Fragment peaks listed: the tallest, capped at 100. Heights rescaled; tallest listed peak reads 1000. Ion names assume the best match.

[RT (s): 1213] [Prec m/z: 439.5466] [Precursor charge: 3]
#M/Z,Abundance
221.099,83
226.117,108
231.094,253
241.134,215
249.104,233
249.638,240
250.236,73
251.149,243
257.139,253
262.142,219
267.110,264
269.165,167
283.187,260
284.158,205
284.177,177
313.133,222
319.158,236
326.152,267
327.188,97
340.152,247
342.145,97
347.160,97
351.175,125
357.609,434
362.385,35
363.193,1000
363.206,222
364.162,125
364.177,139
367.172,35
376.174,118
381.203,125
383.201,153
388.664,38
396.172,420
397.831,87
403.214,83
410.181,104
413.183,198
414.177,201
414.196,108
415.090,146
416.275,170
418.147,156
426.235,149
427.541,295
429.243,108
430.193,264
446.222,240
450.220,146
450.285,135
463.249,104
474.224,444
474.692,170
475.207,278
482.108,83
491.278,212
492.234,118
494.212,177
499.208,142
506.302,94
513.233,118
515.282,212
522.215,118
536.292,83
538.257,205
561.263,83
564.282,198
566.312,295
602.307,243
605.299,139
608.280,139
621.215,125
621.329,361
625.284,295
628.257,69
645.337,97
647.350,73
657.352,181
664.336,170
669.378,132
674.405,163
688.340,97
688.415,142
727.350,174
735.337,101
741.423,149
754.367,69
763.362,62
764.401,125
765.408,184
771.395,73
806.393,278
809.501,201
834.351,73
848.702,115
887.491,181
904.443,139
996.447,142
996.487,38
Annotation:
mz,ion
262.14,y_2
267.11,b_2
340.15,b_5-H2O++
363.19,y_3
396.17,b_3-H2O
414.18,b_3
491.28,y_4
602.31,y_5-H2O
806.39,y_6
Hits:
1. EHFPWEKTDK, probability 98%
PTMs: none
Chemical formula: C61H85N15O18
Calculated mass: 1315.6197 Da
Mass error: -1.3 ppm
Intensity explained: 18%
Backbone bonds with an ion: 6 of 9
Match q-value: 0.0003
Protein: S-adenosylmethionine synthase (metK, P0A819)
Protein's organism: Escherichia coli

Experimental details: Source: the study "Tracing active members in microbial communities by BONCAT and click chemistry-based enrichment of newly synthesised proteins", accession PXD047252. Species listed for the study: Saccharomyces cerevisiae and Escherichia coli str. K-12 substr. W3110. Sample details: extract: newly synthesised protein eluate (amino acid-blocked streptavidin beads). The protein sample was treated with trypsin for digestion. Acquired on Bruker Daltonics timsTOF series.